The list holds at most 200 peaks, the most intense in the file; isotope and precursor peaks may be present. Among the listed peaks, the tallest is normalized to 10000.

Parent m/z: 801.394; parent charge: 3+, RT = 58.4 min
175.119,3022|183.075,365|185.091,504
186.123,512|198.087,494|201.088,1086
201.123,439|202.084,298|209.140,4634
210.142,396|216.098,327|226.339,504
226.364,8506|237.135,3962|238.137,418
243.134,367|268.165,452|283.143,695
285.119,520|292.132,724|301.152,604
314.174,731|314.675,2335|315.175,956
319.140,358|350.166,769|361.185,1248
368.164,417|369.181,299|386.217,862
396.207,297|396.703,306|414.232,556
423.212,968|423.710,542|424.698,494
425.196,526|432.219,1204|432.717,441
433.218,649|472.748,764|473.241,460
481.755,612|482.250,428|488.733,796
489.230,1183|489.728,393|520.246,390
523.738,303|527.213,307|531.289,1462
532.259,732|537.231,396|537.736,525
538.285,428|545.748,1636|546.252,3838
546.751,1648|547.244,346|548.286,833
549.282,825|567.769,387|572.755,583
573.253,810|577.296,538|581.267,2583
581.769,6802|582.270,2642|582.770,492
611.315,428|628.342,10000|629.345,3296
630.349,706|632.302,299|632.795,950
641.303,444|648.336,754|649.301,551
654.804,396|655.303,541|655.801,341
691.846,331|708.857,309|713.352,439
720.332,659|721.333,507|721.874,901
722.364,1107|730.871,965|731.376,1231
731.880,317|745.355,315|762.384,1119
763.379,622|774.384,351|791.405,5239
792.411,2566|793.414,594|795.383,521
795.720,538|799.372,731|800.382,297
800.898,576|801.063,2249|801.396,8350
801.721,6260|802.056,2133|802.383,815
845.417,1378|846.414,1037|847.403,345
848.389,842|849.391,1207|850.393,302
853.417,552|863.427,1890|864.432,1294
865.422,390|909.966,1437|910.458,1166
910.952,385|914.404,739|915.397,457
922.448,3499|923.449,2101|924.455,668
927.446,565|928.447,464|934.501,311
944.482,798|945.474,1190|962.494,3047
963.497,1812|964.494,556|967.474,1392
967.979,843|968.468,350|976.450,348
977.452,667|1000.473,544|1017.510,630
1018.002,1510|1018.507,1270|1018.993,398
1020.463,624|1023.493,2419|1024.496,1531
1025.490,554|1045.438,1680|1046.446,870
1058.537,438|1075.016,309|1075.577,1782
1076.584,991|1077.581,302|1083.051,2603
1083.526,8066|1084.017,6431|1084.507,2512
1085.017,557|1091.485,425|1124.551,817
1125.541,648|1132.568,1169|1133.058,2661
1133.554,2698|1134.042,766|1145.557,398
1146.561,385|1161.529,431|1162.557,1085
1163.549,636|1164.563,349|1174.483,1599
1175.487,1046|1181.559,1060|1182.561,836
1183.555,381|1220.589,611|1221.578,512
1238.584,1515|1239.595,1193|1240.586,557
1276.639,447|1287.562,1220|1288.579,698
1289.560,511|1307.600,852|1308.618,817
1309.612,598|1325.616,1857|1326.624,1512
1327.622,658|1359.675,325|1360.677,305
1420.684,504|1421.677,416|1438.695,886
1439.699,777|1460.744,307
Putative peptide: K(+57.02)DLYANTVLSGGSTM(+15.99)YPGIADR
Conf.: 70%
Alternative assignments: (+57.02)-KDLYANTVLSGGSTM(+15.99)YPGIADR (15%)
From protein: Beta-actin-like protein 2 (ACTBL2, Q562R1)
Residues: 292-313
Species: Homo sapiens
Ion assignments for the first candidate: 175.119 y1, 361.185 y3, 531.289 y5, 628.342 y6, 314.675 y6++, 791.405 y7, 396.207 y7++, 520.246 y9++, 301.152 b2, 414.232 b3, 577.296 b4, 648.336 b5, 762.384 b6, 863.427 b7, 432.219 b7++, 962.494 b8, 481.755 b8++, 1075.577 b9, 538.285 b9++, 1276.639 b12, 611.315 y6-NH3, 774.384 y7-NH3, 655.303 y13-H2O++, 283.143 b2-H2O, 745.355 b6-NH3, 845.417 b7-H2O, 423.212 b7-H2O++, 944.482 b8-H2O, 945.474 b8-NH3, 472.748 b8-H2O++, 473.241 b8-NH3++, 1058.537 b9-NH3, 927.446 b17-H2O++, 934.501 a8, 795.383 parent-H2O+++, 801.396 parent+++, 202.084 int SGG, 268.165 int PGI, 315.175 y6++ isotope, 423.710 b7-H2O++ isotope, 432.717 b7++ isotope, 629.345 y6 isotope, 630.349 y6 2nd isotope, 655.801 y13-H2O++ isotope, 792.411 y7 isotope, 793.414 y7 2nd isotope, 795.720 parent-H2O+++ isotope, 846.414 b7-H2O isotope, 864.432 b7 isotope, 963.497 b8 isotope, 964.494 b8 2nd isotope, 1076.584 b9 isotope, 1077.581 b9 2nd isotope

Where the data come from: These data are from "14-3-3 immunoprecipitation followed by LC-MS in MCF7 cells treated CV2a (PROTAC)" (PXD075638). Taxon: Homo sapiens. Sample conditions: strain: MCF7; material: cells; extract: pan-14-3-3 immunoprecipitation. The proteins had been digested by trypsin. Acquisition: HCD on Orbitrap Exploris 480.